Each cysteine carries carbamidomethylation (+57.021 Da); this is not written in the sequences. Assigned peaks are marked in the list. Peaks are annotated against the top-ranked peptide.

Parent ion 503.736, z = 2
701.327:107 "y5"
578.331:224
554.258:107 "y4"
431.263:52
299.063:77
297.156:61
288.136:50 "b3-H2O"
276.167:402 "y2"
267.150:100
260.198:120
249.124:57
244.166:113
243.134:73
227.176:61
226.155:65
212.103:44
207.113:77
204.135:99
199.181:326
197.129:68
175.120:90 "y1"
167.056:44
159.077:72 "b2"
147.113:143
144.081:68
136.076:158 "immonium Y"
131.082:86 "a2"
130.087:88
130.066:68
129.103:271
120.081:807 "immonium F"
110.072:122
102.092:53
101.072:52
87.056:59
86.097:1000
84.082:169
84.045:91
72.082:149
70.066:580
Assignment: ASFFYDTR (99%)
PTMs: none
Molecular formula: C47H63N11O14
Monoisotopic mass: 1005.4556 Da
Bond coverage: 5 of 7
Organism: Nitrospira moscoviensis
Order not fixed by the main ion series: A1-S2, Y5-D6

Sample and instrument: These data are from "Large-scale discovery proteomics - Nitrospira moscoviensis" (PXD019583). Sample origin: Nitrospira moscoviensis. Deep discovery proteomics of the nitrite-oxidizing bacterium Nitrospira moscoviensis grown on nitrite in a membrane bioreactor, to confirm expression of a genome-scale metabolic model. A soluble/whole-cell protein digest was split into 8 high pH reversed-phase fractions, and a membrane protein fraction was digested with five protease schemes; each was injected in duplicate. Sample details: strain: M-1; genome: NZ_CP011801.1; material: cells; medium: NOB mineral salts medium with nitrite; setting: membrane bioreactor, steady state; extract: membrane protein fraction (DDM solubilised). For digestion, trypsin was used. Instrument: Q Exactive.